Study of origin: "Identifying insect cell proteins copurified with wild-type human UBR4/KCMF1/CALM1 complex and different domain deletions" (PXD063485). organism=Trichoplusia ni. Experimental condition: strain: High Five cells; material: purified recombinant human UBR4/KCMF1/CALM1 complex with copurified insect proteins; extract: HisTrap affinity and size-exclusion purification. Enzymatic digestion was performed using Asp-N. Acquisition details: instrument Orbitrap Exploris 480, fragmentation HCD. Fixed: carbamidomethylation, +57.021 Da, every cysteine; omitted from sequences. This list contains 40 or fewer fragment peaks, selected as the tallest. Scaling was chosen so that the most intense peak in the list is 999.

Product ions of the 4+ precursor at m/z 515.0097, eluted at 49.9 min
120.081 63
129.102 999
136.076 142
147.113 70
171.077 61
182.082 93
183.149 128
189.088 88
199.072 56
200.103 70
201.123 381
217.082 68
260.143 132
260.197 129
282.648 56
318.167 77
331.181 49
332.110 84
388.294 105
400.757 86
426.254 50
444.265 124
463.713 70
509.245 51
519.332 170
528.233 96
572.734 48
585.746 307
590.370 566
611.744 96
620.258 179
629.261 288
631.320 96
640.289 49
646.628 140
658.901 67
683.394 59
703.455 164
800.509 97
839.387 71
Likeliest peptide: DKHQMAQSEDSPIAMKLK 99%
PTMs: none | Molecular formula: C86H145N25O29S2 | Monoisotopic mass: 2056.0081 Da | Intensity explained: 73% | Cleavages seen: 13 of 17 | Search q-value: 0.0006 | Source protein: Metastasis-associated protein MTA3 (LOC113504993, A0A7E5WRR6) | Precursor neutral mass: 2056.010 Da | Termini: one end was not made by the enzyme | Order taken from the database: D1-Q4, A6-Q7
Matched peaks: y1-H2O+ (129.10), y1+ (147.11), internal-SE-CO (189.09), internal-SE-H2O (199.07), internal-AQ (200.10), internal-SE (217.08), internal-MK (260.14), y2+ (260.20), internal-AMK (331.18), internal-SED (332.11), y3+ (388.29), y7++ (400.76), internal-IAMK (444.27), b8++ (463.71), b4+ (509.25), y4+ (519.33), b9++ (528.23), b10++ (585.75), y5+ (590.37), b11-H2O++ (620.26), b11++ (629.26), b5+ (640.29), y6+ (703.46), y7+ (800.51), b7+ (839.39)